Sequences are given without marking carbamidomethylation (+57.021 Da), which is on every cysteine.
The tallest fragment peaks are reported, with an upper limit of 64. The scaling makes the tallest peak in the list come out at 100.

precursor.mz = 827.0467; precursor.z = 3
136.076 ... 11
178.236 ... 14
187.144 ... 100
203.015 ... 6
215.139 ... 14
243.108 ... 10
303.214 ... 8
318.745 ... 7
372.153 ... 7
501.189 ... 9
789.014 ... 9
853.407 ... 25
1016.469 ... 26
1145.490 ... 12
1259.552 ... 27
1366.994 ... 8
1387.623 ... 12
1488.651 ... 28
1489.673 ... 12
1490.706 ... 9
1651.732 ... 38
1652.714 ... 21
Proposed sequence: TIEENQIYTQNEYEEYEKR
Assignment confidence: 99%
Molecular formula: C107H159N27O41
Calculated mass: 2478.1187 Da
Precursor error: -0.2 ppm
Bond coverage: 8 of 18
Stretches of unproven order: T1-I2, E3-I7, N11-E12, E14-E17, K18-R19
Identified fragments:
136.076 ... 11 <imm Y>
178.236 ... 14 <unassigned>
187.144 ... 100 <a2>
203.015 ... 6 <unassigned>
215.139 ... 14 <b2>
243.108 ... 10 <NQ internal>
303.214 ... 8 <y2>
318.745 ... 7 <unassigned>
372.153 ... 7 <ENQ internal>
501.189 ... 9 <unassigned>
789.014 ... 9 <unassigned>
853.407 ... 25 <y6>
1016.469 ... 26 <y7>
1145.490 ... 12 <unassigned>
1259.552 ... 27 <y9>
1366.994 ... 8 <unassigned>
1387.623 ... 12 <y10>
1488.651 ... 28 <y11>
1489.673 ... 12 <unassigned>
1490.706 ... 9 <unassigned>
1651.732 ... 38 <y12>
1652.714 ... 21 <unassigned>

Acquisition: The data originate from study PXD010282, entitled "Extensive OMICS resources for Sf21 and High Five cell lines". The study covers Spodoptera frugiperda and Trichoplusia ni. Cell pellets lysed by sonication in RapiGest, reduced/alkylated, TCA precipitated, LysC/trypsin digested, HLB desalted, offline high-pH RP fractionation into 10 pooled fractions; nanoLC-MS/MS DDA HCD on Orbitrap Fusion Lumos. Experimental condition: strain: High Five; material: cells; extract: tryptic peptides, high pH reversed-phase prefractionated; method: MaxQuant Andromeda peak list, HCD FTMS. The enzyme used for digestion was trypsin. Fragment m/z values are singly charged equivalents where a charge could be assigned, and as recorded otherwise.